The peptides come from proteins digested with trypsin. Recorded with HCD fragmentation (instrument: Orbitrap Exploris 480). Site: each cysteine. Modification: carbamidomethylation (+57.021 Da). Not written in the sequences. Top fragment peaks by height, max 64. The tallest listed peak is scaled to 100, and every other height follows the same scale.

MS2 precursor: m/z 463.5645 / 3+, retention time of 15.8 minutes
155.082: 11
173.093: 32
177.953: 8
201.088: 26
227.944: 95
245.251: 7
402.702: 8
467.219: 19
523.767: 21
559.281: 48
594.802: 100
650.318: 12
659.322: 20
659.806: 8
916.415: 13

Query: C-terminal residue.
Arginine, written R.

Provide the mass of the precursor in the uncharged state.
M = (m/z − 1.00728) × 3 = 1387.672 Da.

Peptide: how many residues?
It contains 12 residues.

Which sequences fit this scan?
* AEAALEEESRQR	99%

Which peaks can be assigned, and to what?
- 402.702: y6++
- 467.219: y7++
- 523.767: y8++
- 559.281: y9++
- 594.802: y10++
- 659.322: y11++
- 201.088: b2
- 916.415: y7-NH3
- 650.318: y11-H2O++
- 173.093: a2

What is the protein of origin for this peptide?
SWI/SNF-related matrix-associated actin-dependent regulator of chromatin subfamily E member 1 (Smarce1, O54941, Mus musculus), residues 149 to 160 (not unique: other genes encoding it, 2).

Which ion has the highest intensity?
m/z 594.802 = y10++; the last 10 residues (AALEEESRQR), charge 2+.

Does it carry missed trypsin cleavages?
Yes: after R10 (1 in all).